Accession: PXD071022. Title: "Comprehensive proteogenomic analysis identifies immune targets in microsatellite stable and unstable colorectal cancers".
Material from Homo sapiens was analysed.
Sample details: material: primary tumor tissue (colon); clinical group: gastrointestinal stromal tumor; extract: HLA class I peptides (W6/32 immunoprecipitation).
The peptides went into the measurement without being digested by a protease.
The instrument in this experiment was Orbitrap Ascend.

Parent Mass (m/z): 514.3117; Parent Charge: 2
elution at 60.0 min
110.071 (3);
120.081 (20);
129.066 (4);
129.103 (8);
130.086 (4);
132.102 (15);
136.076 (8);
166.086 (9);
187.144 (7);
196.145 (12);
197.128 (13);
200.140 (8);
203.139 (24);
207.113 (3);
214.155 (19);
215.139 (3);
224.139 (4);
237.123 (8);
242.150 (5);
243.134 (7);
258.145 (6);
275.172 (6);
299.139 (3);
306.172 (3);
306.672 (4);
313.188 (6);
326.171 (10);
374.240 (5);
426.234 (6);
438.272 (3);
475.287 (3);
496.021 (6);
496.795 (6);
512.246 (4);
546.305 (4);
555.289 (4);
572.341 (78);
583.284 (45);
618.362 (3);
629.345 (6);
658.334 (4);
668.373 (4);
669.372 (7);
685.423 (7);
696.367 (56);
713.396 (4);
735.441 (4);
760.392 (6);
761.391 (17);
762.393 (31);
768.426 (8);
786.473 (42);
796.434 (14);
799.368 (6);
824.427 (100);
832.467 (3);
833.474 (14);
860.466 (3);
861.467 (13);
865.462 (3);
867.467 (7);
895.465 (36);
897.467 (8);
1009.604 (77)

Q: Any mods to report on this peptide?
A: No, nothing to report.

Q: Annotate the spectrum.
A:
275.172: y2 +QK
374.240: y3 +V
475.287: y4 +T
572.341: y5 +P
685.423: y6 +L
786.473: y7 +T
242.150: b2 +QI
129.103: y1-18
130.086: y1-17
258.145: y2-17
224.139: b2-18
326.171: b3-17
438.272: b4-18
735.441: b7-18
214.155: a2
426.234: int PTVQ

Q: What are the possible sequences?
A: QITLPTVQK 99%

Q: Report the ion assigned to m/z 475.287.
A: Identity of m/z 475.287: y4 - the last 4 residues (TVQK), charge 1+.

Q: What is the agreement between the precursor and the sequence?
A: We calculate m/z 514.3109, so the error is +1.5 ppm.